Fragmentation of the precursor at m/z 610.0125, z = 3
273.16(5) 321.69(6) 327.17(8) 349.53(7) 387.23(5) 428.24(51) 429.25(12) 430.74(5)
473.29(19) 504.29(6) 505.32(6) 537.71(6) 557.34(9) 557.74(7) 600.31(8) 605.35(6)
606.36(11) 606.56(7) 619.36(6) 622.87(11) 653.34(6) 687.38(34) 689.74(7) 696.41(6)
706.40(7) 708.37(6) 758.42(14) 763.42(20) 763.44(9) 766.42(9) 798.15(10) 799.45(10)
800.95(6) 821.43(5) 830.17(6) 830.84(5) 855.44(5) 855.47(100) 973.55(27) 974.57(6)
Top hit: MKVFVTGPLPAEGRAALA
Certainty: 90%
Modifications: none; Elemental formula: C83H138N22O22S; Intensity explained: 53%; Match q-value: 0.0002; Protein match: Glyoxylate reductase/hydroxypyruvate reductase (Grhpr, Q91Z53); Location: 7-24; Organism: Mus musculus; Residues whose order the peaks leave open: M1-V5, E12-A18
Ions assigned:
y(9)++	428.24
b(8)++	430.74
b(5)	605.35
y(7)	687.38
b(6)	706.40
y(8)	758.42
b(7)	763.42
y(9)	855.47
b(9)	973.55

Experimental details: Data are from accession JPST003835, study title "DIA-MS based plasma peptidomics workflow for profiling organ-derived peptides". The sample analysed here came from Mus musculus. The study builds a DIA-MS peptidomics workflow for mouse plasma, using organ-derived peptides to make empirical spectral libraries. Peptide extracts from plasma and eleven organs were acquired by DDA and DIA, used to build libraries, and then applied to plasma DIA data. Conditions of this sample: material: liver; extract: endogenous peptide extract. No protease step here; the peptides were measured undigested. The instrument was timsTOF HT.